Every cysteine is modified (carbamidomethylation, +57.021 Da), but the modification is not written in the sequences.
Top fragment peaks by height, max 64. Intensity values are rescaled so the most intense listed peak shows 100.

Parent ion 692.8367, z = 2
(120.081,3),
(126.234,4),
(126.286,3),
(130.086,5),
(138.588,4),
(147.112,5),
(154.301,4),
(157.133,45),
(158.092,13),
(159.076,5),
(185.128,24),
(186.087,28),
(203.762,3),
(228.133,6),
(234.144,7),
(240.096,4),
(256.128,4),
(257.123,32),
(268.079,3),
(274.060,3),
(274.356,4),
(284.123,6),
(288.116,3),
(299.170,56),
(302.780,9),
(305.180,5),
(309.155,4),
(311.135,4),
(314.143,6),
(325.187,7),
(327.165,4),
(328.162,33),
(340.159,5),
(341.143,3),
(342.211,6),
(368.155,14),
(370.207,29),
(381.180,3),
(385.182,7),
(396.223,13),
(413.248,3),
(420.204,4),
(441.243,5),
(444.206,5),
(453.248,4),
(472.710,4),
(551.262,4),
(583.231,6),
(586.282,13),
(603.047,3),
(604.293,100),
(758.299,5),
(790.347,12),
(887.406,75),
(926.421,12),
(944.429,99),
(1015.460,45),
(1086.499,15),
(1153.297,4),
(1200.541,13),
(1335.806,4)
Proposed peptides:
#1 AINAAGPGEPSDASK (0.99)
Explained intensity: 80%; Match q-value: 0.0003; From protein: Bent, isoform F (bt, D1YSG0); Location: 4365-4379; Order taken from the database: A1-I2, G8-E9, P10-S11
Fragment ions: 130.086 y1-NH3 | 147.112 y1 | 157.133 a2 | 158.092 NA-CO internal | 159.076 AS internal | 185.128 b2 | 186.087 NA internal | 228.133 IN internal | 234.144 y2 | 257.123 NAA internal | 284.123 PGE internal | 299.170 b3 | 305.180 y3 | 314.143 NAAG internal | 341.143 GPGE internal | 342.211 a4 | 370.207 b4 | 413.248 a5 | 420.204 y4 | 441.243 b5 | 444.206 y9^2 | 583.231 PGEPSD internal | 586.282 y6-H2O | 604.293 y6 | 790.347 y8 | 887.406 y9 | 926.421 y10-H2O | 944.429 y10 | 1015.460 y11 | 1086.499 y12 | 1200.541 y13

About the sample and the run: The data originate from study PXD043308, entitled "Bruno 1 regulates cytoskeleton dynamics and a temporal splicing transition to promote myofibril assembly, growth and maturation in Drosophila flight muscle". In terms of species, the sample is from Drosophila melanogaster. Sample conditions: material: flight muscle. The protease here was trypsin. Recorded with HCD fragmentation (instrument: Q Exactive HF).